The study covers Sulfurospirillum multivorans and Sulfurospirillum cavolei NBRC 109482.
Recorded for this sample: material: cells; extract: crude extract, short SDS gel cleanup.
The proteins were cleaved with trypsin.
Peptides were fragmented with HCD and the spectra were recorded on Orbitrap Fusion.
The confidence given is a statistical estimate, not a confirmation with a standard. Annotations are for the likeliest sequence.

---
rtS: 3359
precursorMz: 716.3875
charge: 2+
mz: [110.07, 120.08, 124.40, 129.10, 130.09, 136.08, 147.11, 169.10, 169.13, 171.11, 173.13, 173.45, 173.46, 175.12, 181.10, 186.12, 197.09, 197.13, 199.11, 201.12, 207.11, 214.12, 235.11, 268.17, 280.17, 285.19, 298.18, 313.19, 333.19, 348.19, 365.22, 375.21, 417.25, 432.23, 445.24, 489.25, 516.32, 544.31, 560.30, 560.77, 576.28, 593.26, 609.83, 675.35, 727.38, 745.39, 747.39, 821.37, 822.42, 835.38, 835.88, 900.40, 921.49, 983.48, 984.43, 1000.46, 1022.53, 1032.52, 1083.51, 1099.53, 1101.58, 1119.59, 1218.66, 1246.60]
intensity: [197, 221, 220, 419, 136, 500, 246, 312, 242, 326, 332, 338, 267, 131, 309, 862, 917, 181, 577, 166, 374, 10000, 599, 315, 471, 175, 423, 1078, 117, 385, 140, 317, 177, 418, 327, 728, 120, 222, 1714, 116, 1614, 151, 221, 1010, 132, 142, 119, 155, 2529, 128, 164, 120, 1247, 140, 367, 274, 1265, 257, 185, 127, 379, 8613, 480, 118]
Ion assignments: 120.08 is Imm-F; 129.10 is y1-H2O; 130.09 is y1-NH3; 147.11 is y1; 169.13 is int(VP-CO); 171.11 is int(PT-CO); 173.13 is int(TV-CO); 181.10 is int(PT-H2O); 186.12 is a2; 197.09 is b2-NH3; 197.13 is int(VP); 199.11 is int(PT); 201.12 is int(TV); 214.12 is b2; 280.17 is int(VPT-H2O); 285.19 is a3; 298.18 is int(VPT); 313.19 is b3; 348.19 is int(TVF); 375.21 is y3; 432.23 is y4; 445.24 is int(PTVF); 489.25 is y5; 544.31 is int(PTVFV); 560.30 is y11++; 576.28 is y6; 609.83 is y12++; 675.35 is y7; 822.42 is y8; 921.49 is y9; 1022.53 is y10; 1101.58 is y11-H2O; 1119.59 is y11; 1218.66 is y12
Candidate peptides:
#1 VNVPTVFVSGGPMK | almost certain
Modifications: none
Mass error: +0.9 ppm
Explained intensity: 86%
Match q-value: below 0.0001
Neutral mass: 1430.760 Da